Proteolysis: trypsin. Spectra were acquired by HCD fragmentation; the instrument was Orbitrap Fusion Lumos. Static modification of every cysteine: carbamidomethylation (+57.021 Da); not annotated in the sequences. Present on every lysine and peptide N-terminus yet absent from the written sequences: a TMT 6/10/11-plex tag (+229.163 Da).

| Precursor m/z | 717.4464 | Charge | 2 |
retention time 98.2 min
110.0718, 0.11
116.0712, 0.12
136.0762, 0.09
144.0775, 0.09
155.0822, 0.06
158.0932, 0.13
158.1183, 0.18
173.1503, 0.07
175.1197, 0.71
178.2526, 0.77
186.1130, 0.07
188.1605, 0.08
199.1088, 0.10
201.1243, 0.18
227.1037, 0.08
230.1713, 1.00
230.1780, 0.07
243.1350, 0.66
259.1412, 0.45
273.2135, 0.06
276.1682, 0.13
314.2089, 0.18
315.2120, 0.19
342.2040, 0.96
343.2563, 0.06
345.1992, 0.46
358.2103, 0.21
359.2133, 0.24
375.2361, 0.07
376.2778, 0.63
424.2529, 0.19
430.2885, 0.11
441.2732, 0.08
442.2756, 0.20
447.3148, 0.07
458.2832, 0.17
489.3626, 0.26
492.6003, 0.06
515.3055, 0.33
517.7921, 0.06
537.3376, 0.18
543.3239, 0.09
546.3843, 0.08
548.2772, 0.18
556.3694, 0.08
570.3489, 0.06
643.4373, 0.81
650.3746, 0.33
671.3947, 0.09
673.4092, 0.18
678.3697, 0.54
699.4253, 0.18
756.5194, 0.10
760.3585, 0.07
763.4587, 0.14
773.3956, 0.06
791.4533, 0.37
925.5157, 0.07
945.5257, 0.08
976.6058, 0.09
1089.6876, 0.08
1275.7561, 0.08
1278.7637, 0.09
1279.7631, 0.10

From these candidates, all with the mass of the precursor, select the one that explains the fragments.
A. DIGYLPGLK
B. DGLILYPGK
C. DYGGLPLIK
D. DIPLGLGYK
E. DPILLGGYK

Option: A; peptide: DIGYLPGLK. Matched b and y ions per candidate: 13 for A, 4 for B, 5 for C, 5 for D and 3 for E.

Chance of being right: 0.99
Annotation:
- 136.08: Imm-Y
- 230.17: whole tag
- 345.20: b1
- 376.28: y1
- 430.29: a2
- 458.28: b2
- 489.36: y2
- 515.31: b3
- 546.38: y3
- 643.44: y4
- 650.37: a4
- 678.37: b4
- 756.52: y5
- 763.46: a5
- 791.45: b5
- 945.53: b7
- 976.61: y7
- 1089.69: y8